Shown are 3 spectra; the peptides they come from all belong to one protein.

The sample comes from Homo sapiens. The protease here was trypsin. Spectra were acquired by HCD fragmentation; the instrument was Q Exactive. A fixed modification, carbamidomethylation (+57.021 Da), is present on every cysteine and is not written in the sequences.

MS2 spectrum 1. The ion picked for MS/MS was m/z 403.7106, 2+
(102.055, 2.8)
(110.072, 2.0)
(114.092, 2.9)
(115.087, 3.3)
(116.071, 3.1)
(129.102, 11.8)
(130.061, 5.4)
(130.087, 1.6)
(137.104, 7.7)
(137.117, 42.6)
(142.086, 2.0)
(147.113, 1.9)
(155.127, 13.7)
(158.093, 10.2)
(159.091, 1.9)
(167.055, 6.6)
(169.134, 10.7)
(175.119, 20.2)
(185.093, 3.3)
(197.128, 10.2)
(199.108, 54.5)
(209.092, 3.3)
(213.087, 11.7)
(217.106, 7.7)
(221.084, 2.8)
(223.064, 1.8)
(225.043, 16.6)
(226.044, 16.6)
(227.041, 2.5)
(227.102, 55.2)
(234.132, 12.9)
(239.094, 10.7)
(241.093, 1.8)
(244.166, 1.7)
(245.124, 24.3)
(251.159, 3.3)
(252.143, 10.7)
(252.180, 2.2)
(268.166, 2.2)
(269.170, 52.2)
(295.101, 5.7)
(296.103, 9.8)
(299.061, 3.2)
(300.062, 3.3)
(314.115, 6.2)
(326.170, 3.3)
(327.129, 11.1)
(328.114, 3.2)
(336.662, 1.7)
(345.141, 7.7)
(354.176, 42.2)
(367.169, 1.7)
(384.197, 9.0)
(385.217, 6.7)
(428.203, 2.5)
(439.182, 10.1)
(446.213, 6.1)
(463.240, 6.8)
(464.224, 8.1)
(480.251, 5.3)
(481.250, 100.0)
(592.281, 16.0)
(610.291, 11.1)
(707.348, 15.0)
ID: VPEPDNK(+8) (firm)
Assigned peaks: {"y1": 155.127, "y2": 269.170, "y3": 384.197, "y4": 481.250, "y5": 610.291, "y6": 707.348, "y6++": 354.176, "b2": 197.128, "b3": 326.170, "y1-H2O": 137.117, "y2-H2O": 251.159, "y2-NH3": 252.143, "y3-NH3": 367.169, "y4-H2O": 463.240, "y4-NH3": 464.224, "y5-H2O": 592.281, "a2": 169.134, "int(PD-CO)": 185.093, "int(PE-CO)": 199.108, "int(PE-H2O)": 209.092, "int(PD)": 213.087, "int(PE)": 227.102, "int(PDN)": 327.129, "int(PEPD)": 439.182, "imm E": 102.055}

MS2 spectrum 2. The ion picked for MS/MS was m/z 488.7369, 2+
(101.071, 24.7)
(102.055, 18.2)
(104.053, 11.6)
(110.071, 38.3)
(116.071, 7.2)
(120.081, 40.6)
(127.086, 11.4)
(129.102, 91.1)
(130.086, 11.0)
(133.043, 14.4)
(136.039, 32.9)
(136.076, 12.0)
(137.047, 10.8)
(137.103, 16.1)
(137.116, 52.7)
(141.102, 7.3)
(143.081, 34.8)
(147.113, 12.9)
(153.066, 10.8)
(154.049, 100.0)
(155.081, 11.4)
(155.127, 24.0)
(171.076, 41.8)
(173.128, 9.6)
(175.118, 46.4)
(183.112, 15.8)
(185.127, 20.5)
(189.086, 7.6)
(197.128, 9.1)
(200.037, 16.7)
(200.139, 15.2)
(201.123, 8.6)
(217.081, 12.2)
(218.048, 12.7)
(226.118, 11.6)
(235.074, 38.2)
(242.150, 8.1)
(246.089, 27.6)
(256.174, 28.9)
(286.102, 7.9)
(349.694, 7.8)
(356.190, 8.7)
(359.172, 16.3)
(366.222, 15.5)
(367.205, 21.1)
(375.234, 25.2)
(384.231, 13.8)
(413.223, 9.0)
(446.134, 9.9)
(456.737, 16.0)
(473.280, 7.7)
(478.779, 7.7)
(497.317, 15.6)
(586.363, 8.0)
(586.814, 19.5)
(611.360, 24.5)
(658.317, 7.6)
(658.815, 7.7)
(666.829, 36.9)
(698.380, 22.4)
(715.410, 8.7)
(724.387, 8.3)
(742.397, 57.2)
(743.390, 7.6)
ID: SM(ox)MNLQTK(+8) (firm)
Assigned peaks: {"y1": 155.127, "y2": 256.174, "y3": 384.231, "y4": 497.317, "y5": 611.360, "y6": 742.397, "b2": 235.074, "y1-H2O": 137.116, "y3-H2O": 366.222, "y3-NH3": 367.205, "y6-H2O": 724.387, "b2-CH4SO": 171.076, "p-CH4SO++": 456.737, "imm Q": 101.071, "imm M": 104.053}

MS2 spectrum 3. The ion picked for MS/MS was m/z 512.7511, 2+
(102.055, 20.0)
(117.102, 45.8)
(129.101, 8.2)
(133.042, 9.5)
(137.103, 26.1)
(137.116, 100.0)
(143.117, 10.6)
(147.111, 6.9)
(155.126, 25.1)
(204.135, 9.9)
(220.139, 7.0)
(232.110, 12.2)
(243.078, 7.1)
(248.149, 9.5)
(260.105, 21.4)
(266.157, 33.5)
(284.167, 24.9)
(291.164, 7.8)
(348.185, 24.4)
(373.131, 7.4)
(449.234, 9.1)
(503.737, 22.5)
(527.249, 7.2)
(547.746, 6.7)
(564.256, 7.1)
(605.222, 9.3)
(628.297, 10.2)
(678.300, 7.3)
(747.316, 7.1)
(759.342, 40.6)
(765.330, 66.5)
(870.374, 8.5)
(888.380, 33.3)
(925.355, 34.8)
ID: K(+8)EMTNEEK(+8) (firm)
Assigned peaks: {"y1": 155.126, "y2": 284.167, "y4": 527.249, "y5": 628.297, "y6": 759.342, "y7": 888.380, "b2": 266.157, "b7": 870.374, "y1-H2O": 137.116, "b2-H2O": 248.149, "p-H2O++": 503.737, "int(NEE)": 373.131, "imm E": 102.055}

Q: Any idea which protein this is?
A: DNA topoisomerase 1 (TOP1, P11387).

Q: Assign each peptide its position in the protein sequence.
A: VPEPDNK (185-191), KEMTNEEK (284-291), SMMNLQTK (643-650).

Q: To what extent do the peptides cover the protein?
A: The protein has 765 residues and they cover 23 of them (3%).